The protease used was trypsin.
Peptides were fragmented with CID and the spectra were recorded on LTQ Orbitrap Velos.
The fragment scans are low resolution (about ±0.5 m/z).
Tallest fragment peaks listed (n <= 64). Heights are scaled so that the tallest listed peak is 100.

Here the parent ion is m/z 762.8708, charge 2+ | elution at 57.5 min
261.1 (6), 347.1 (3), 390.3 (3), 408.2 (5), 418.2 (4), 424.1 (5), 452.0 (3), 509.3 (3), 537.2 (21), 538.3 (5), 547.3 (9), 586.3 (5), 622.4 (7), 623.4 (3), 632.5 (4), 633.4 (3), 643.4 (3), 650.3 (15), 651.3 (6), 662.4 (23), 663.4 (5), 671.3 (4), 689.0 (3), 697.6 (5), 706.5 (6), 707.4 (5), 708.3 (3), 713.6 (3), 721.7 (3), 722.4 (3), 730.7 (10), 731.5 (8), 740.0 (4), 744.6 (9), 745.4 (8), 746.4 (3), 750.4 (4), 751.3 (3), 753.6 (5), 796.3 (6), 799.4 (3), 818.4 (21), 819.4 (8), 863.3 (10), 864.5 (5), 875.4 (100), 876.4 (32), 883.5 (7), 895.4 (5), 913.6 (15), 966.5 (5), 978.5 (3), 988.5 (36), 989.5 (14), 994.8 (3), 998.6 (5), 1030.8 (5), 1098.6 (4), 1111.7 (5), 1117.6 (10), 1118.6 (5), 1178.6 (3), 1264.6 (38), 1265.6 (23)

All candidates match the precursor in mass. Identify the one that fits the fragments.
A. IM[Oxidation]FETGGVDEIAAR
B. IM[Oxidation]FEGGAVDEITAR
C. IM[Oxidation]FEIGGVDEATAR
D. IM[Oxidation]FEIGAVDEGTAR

Candidate C, IM[Oxidation]FEIGGVDEATAR. Matched b and y ions by option: 9 for A, 12 for B, 19 for C and 14 for D.

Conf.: high, 99%
Peaks accounted for:
* 875.4 = y9
* 1264.6 = y12
* 988.5 = y10
* 876.4 = y9 isotope
* 662.4 = y6
* 1265.6 = y12 isotope
* 818.4 = y8
* 537.2 = b4
* 650.3 = b5
* 989.5 = y10 isotope
* 1117.6 = y11
* 863.3 = b8
* 547.3 = y5
* 819.4 = y8 isotope
* 622.4 = a5
* 261.1 = b2
* 706.5 = y13^2
* 651.3 = b5 isotope
* 707.4 = b6
* 538.3 = b4 isotope
* 663.4 = y6 isotope
* 408.2 = b3
* 1118.6 = y11 isotope
* 864.5 = b8 isotope
* 418.2 = y4
* 509.3 = a4
* 390.3 = b3-H2O
* 347.1 = y3
* 1178.6 = b11
* 978.5 = b9
* 708.3 = b6 isotope